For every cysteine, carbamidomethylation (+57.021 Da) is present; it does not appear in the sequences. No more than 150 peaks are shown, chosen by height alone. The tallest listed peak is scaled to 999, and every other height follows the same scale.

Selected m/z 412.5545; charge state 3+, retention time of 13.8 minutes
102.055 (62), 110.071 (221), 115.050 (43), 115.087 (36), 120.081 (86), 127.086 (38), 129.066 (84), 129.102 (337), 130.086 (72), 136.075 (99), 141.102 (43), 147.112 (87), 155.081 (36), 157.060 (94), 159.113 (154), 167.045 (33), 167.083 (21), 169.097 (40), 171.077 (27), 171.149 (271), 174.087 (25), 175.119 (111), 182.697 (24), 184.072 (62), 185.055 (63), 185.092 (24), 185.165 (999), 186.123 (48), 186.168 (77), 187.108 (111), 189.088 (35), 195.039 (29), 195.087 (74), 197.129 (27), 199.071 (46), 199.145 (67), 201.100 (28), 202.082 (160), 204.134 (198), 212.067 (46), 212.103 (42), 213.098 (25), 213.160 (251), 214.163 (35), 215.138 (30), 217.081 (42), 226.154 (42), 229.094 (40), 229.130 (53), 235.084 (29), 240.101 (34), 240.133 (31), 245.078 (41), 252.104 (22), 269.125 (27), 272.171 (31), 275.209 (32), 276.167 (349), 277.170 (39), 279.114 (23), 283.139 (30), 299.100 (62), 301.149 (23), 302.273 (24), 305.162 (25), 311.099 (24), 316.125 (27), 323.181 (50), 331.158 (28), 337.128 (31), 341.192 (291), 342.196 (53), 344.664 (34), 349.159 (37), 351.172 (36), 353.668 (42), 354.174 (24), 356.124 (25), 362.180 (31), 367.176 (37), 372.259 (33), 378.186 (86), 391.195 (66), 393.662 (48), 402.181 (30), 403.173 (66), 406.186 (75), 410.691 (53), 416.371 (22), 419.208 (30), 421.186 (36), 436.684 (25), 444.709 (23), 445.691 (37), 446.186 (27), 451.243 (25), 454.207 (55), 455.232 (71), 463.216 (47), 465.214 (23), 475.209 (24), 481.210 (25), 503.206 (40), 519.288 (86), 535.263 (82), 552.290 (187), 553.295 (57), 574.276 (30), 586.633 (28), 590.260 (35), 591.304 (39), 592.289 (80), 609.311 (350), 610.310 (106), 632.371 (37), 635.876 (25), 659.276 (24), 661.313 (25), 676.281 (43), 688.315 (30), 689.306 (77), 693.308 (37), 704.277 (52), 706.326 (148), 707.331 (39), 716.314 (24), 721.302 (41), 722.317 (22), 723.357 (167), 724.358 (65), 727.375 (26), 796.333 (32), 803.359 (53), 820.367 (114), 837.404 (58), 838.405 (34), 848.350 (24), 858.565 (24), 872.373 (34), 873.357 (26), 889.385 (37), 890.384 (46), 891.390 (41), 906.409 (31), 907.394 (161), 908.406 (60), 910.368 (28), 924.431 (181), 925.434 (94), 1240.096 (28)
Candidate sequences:
1. LVVSNNGPNHGK | 99%
Molecular formula: C52H86N18O17 | Mass error: -0.1 ppm | Backbone bonds with an ion: 10 of 11 | Neutral mass: 1234.642 Da | Order not shown by the fragments: L1-V2
Peak identities: 185.165: a2, 609.311: y6, 129.102: y1-H2O, 341.192: y3, 171.149: int VV-CO, 213.160: b2, 110.071: Imm-H, 204.134: y2, 552.290: y5, 924.431: y9, 723.357: y7, 907.394: y9-NH3, 202.082: int SN, 706.326: y7-NH3, 820.367: y8-NH3, 187.108: y2-NH3, 610.310: y6 iso1, 925.434: y9 iso1, 147.112: y1, 535.263: y5-NH3, 592.289: y6-NH3, 186.168: a2 iso1, 406.186: int GPNH, 195.087: int HG, 130.086: y1-NH3, 455.232: y4, 199.145: int VV, 724.358: y7 iso1, 184.072: int SN-H2O, 837.404: y8, 553.295: y5 iso1, 454.207: y9-NH3++, 410.691: y8-NH3++, 342.196: y3 iso1, 323.181: y3-H2O, 186.123: y2-H2O, 212.103: int PN, 353.668: y7-NH3++, 229.094: int NN, 707.331: y7-NH3 iso1, 127.086: int GP-CO, 349.159: int PNH, 155.081: int GP, 214.163: b2 iso1, 838.405: y8 iso1, 906.409: y9-H2O, 362.180: y7++, 419.208: y8++, 283.139: int VSN-H2O, 201.100: int NN-CO, 269.125: int NGP, 316.125: int SNN, 305.162: y6++, 174.087: int SN-CO, 301.149: int VSN

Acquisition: The sample: run type: standard. Precursors were fragmented using HCD. No biological sample was used; the peptides were synthesised.